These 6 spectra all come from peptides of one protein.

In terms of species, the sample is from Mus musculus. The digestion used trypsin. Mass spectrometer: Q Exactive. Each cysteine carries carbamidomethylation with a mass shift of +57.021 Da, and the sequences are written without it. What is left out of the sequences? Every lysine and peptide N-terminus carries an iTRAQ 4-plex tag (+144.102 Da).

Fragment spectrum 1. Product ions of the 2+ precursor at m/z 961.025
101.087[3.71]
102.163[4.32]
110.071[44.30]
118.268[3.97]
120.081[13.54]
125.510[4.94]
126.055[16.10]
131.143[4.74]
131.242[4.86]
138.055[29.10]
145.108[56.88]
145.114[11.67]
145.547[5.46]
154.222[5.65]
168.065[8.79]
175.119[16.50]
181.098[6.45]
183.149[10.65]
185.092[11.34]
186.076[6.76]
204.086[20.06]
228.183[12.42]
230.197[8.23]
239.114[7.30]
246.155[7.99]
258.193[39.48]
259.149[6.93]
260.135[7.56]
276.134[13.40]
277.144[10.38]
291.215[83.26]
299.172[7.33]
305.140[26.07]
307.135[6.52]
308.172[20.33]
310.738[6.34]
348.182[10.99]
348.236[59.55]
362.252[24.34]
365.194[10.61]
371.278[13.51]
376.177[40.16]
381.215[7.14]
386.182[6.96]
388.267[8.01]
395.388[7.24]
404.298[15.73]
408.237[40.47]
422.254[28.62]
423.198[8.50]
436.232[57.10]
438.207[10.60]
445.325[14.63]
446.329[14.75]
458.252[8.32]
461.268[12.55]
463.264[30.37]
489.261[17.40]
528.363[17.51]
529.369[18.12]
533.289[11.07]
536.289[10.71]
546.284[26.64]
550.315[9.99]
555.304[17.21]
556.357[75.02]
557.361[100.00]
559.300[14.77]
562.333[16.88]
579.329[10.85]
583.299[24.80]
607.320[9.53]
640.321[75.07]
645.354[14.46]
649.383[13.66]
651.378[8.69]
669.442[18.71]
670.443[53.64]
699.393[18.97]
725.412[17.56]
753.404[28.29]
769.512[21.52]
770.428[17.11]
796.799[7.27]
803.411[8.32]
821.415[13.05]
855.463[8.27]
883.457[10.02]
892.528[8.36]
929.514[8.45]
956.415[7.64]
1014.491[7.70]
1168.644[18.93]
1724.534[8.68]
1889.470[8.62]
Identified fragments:
291.215 → y1
348.236 → y2
463.264 → y3
562.333 → y4
699.393 → y5
770.428 → y6
1168.644 → y10
308.172 → b1
365.194 → b2
436.232 → b3
583.299 → b4
640.321 → b5
753.404 → b6
408.237 → a3
555.304 → a4
725.412 → a6
276.134 → int. GAF
423.198 → int. AHVD
607.320 → int. PTTVAH
110.071 → imm. H
120.081 → imm. F
145.108 → cleaved tag
Putative IDs:
1. YGAFGLPTTVAHVDGK - 0.99

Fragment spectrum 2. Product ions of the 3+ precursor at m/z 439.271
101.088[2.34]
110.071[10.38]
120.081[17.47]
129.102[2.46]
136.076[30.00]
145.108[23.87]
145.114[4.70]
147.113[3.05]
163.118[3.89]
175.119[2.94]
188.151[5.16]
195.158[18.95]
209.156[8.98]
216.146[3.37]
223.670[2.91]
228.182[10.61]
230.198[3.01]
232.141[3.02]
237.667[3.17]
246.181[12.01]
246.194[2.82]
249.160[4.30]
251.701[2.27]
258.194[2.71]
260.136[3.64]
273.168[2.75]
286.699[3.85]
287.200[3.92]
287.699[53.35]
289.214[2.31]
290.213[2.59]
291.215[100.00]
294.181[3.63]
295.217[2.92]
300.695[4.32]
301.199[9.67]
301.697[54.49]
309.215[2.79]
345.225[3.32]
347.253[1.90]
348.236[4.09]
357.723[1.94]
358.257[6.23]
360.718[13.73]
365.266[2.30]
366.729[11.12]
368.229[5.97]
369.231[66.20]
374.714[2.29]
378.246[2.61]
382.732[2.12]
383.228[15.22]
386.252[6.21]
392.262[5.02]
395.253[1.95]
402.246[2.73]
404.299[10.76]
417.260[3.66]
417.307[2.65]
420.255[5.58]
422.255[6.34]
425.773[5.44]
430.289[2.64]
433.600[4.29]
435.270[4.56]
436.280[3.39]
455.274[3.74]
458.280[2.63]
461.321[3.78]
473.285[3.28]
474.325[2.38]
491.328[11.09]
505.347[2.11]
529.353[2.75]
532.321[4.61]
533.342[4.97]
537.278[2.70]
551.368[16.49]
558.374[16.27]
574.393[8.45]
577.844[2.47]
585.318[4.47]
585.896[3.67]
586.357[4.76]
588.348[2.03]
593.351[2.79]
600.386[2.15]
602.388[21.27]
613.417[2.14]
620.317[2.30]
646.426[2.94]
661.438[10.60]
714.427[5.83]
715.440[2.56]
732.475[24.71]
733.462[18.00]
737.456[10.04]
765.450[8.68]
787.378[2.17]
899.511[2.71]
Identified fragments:
291.215 → y1
551.368 → y3
714.427 → y4
357.723 → y4^2
899.511 → y6
417.307 → b1
209.156 → b1^2
474.325 → b2
237.667 → b2^2
602.388 → b3
301.697 → b3^2
765.450 → b4
383.228 → b4^2
374.714 → b4-17^2
574.393 → a3
737.456 → a4
433.600 → prec-17^3
120.081 → imm. F
136.076 → imm. Y
145.108 → cleaved tag
Putative IDs:
1. KGQYIFK - 0.90

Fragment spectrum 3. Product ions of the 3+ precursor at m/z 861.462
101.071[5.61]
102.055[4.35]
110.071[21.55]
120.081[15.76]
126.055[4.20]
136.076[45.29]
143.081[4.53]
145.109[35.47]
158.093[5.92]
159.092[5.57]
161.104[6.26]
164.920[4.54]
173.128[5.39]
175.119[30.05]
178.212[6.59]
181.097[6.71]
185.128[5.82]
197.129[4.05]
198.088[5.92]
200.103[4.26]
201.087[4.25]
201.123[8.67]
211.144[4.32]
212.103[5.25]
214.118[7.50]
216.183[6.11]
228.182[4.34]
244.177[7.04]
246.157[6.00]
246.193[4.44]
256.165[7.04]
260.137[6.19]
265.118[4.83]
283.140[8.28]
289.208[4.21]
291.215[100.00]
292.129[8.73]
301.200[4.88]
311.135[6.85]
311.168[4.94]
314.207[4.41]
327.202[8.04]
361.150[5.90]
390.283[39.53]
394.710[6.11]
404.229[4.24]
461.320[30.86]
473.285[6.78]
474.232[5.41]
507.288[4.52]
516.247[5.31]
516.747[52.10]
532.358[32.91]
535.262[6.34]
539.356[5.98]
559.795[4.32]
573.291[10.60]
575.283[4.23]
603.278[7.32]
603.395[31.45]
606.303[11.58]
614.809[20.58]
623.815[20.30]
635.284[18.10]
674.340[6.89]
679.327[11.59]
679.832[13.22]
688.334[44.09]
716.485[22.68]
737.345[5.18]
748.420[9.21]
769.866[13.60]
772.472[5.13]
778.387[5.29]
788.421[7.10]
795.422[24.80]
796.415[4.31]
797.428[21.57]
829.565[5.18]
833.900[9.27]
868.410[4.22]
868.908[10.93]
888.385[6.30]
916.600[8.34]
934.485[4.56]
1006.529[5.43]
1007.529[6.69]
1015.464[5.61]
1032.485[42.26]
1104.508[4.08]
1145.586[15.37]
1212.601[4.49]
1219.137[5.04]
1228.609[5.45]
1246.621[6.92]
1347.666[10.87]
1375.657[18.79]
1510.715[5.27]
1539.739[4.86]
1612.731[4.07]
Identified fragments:
291.215 → y1
390.283 → y2
461.320 → y3
532.358 → y4
603.395 → y5
716.485 → y6
829.565 → y7
916.600 → y8
244.177 → b1
788.421 → b5
394.710 → b5^2
1032.485 → b7
516.747 → b7^2
1145.586 → b8
573.291 → b8^2
1246.621 → b9
623.815 → b9^2
1375.657 → b10
688.334 → b10^2
769.866 → b11^2
833.900 → b12^2
1015.464 → b7-17
1228.609 → b9-18
614.809 → b9-18^2
679.327 → b10-18^2
679.832 → b10-17^2
868.410 → b13-18^2
868.908 → b13-17^2
216.183 → a1
1347.666 → a10
143.081 → int. AA
173.128 → int. SI-28
185.128 → int. LA
201.123 → int. SI
214.118 → int. AAA
256.165 → int. LAA
292.129 → int. YQ
314.207 → int. SIL
327.202 → int. LAAA
101.071 → imm. Q
102.055 → imm. E
136.076 → imm. Y
159.092 → imm. W
145.109 → cleaved tag
Putative IDs:
1. VWSRDEDITEYQSILAAAVK - 0.99

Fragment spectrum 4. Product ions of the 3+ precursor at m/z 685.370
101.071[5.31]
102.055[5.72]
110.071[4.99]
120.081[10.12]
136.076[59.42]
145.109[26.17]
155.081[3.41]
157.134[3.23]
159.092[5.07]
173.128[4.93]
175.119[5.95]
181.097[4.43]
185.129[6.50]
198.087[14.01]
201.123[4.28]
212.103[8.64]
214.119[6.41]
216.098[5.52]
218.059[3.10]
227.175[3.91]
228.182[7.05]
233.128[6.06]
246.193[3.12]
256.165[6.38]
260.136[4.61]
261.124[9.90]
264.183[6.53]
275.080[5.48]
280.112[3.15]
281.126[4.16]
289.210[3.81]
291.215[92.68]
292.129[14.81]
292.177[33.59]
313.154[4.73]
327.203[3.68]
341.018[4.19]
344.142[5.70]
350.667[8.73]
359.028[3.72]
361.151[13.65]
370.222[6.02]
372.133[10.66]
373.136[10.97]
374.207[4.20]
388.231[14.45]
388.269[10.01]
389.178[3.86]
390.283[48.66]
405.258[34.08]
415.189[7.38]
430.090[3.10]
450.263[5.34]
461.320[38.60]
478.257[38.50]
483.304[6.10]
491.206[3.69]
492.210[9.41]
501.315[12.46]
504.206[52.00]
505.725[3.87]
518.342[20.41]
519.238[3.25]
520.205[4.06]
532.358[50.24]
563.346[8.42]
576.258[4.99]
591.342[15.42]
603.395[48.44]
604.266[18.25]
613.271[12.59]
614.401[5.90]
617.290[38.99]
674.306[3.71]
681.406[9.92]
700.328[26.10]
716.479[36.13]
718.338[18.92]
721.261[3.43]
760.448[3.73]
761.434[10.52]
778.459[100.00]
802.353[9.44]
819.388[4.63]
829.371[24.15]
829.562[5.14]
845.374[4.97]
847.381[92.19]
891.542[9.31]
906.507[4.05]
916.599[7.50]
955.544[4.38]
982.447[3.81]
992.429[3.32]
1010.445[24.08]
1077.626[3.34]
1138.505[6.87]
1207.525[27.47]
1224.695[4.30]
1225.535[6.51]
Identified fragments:
291.215 → y1
390.283 → y2
461.320 → y3
532.358 → y4
603.395 → y5
716.479 → y6
829.562 → y7
916.599 → y8
260.136 → b1
389.178 → b2
504.206 → b3
617.290 → b4
718.338 → b5
847.381 → b6
1010.445 → b7
1138.505 → b8
1225.535 → b9
700.328 → b5-18
829.371 → b6-18
992.429 → b7-18
1207.525 → b9-18
819.388 → a6
982.447 → a7
157.134 → int. LA-28
173.128 → int. SI-28
185.129 → int. LA
198.087 → int. QS-18
201.123 → int. SI
214.119 → int. AAA
216.098 → int. QS
227.175 → int. IL
256.165 → int. LAA
292.129 → int. YQ
327.203 → int. LAAA
101.071 → imm. Q
102.055 → imm. E
136.076 → imm. Y
145.109 → cleaved tag
Putative IDs:
1. DEDITEYQSILAAAVK - 0.99

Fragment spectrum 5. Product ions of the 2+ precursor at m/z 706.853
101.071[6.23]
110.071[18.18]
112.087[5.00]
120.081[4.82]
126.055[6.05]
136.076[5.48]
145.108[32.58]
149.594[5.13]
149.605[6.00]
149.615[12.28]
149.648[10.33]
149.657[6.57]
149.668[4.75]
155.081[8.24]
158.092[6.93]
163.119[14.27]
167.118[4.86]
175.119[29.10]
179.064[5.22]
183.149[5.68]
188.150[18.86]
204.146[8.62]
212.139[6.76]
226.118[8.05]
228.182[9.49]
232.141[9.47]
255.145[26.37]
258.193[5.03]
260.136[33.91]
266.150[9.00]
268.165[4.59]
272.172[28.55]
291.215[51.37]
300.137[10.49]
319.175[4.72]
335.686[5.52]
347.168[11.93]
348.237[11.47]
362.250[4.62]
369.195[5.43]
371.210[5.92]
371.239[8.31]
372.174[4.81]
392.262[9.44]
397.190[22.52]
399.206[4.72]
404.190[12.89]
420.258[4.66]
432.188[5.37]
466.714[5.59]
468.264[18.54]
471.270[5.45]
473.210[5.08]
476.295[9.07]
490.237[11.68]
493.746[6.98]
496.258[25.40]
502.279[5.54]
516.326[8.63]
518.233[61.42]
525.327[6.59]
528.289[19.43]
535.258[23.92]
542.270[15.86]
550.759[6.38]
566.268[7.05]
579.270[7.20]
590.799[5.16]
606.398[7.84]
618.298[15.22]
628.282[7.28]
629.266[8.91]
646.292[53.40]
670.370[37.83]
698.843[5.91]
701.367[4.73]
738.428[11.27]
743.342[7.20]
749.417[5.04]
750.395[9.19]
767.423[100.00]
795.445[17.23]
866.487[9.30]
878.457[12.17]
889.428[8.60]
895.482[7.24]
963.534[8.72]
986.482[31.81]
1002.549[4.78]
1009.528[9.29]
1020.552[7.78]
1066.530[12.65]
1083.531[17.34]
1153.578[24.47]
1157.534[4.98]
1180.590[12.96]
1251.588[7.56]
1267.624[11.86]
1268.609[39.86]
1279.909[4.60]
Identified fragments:
175.119 → y1
272.172 → y2
371.239 → y3
502.279 → y4
670.370 → y6
335.686 → y6^2
767.423 → y7
895.482 → y8
1009.528 → y9
1153.578 → y11
260.136 → b1
347.168 → b2
404.190 → b3
518.233 → b4
646.292 → b5
743.342 → b6
158.092 → y1-17
255.145 → y2-17
750.395 → y7-17
878.457 → y8-17
628.282 → b5-18
629.266 → b5-17
232.141 → a1
319.175 → a2
490.237 → a4
618.298 → a5
226.118 → int. QP
266.150 → int. PPA
300.137 → int. PAM
397.190 → int. PPAM
399.206 → int. PAMV
496.258 → int. PPAMV
101.071 → imm. Q
112.087 → imm. R-17
145.108 → cleaved tag
Putative IDs:
1. DSGNQPPAMVPR - 0.99

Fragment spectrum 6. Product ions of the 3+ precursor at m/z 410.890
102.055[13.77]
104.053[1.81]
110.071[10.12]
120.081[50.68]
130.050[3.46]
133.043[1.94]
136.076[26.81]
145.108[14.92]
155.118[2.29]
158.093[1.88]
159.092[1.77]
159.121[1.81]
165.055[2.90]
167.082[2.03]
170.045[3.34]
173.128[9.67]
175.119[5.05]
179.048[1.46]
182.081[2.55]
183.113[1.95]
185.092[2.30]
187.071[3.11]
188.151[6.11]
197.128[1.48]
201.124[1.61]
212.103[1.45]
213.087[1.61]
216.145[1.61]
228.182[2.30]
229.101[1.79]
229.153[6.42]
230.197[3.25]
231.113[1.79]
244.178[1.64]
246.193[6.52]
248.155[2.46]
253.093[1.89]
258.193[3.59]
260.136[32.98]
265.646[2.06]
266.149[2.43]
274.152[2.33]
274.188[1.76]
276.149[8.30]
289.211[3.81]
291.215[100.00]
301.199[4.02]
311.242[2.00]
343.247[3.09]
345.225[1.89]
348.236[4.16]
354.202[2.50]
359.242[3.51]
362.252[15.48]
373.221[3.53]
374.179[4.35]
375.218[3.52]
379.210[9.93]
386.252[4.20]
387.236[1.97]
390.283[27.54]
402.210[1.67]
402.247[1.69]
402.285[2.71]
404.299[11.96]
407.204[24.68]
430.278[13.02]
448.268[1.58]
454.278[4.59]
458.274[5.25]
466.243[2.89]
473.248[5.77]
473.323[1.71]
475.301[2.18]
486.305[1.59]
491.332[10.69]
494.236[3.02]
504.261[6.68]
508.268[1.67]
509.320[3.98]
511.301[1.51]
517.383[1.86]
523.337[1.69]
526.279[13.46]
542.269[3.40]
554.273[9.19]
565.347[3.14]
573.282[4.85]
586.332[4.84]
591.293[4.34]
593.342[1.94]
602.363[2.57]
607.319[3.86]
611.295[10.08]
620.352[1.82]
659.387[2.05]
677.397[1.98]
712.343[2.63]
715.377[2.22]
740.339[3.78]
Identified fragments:
291.215 → y1
390.283 → y2
491.332 → y3
677.397 → y5
260.136 → b1
407.204 → b2
554.273 → b3
611.295 → b4
740.339 → b5
274.188 → y1-17
473.323 → y3-18
602.363 → y4-18
659.387 → y5-18
379.210 → a2
526.279 → a3
712.343 → a5
173.128 → int. TV-28
183.113 → int. TV-18
187.071 → int. GE
201.124 → int. TV
102.055 → imm. E
120.081 → imm. F
145.108 → cleaved tag
Putative IDs:
1. DFFGETVK - 0.99

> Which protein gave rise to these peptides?
Glutathione S-transferase kappa 1 (Gstk1, Q9DCM2).

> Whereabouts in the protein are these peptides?
DSGNQPPAMVPR (50-61), KGQYIFK (62-68), DFFGETVK (86-93), VWSRDEDITEYQSILAAAVK (125-144), DEDITEYQSILAAAVK (129-144), YGAFGLPTTVAHVDGK (178-193).

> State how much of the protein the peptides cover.
The sequence coverage is 63 of 226 residues, equal to 28%.